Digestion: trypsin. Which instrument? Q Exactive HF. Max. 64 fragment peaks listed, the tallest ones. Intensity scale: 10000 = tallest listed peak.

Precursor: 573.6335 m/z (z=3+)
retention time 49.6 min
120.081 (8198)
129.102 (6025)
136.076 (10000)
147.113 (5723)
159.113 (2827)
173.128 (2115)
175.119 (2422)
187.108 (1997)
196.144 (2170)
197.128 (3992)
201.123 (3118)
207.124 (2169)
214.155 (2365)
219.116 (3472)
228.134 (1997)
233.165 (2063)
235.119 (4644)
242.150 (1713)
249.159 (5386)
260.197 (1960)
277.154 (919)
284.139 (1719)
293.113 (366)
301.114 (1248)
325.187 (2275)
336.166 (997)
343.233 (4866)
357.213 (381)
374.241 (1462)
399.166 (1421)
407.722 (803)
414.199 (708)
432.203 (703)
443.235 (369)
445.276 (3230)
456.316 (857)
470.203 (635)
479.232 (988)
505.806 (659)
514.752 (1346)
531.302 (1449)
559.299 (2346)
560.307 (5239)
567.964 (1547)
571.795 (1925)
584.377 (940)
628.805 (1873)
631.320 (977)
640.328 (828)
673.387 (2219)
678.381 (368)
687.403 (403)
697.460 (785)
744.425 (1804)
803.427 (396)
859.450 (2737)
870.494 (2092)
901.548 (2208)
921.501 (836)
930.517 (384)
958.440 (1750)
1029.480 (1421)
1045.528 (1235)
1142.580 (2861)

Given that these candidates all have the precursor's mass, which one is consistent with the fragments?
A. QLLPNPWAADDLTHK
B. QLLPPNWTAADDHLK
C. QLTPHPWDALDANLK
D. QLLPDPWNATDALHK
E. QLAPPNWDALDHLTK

It's C: QLTPHPWDALDANLK. b and y ions matched: 2 for A, 3 for B, 13 for C, 2 for D and 2 for E.

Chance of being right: 0.99
Assignments:
* 147.113 = y1
* 260.197 = y2
* 374.241 = y3
* 445.276 = y4
* 560.307 = y5
* 673.387 = y6
* 744.425 = y7
* 859.450 = y8
* 1045.528 = y9
* 1142.580 = y10
* 571.795 = y10^2+
* 640.328 = y11^2+
* 242.150 = b2
* 129.102 = y1-H2O
* 357.213 = y3-NH3
* 631.320 = y11-H2O^2+
* 325.187 = b3-H2O
* 559.299 = b5-H2O
* 958.440 = b8-NH3
* 479.232 = b8-H2O^2+
* 1029.480 = b9-NH3
* 514.752 = b9-H2O^2+
* 628.805 = b11-H2O^2+
* 214.155 = a2
* 301.114 = internal DAN
* 336.166 = internal TPH
* 399.166 = internal PWD
* 414.199 = internal LDAN
* 470.203 = internal PWDA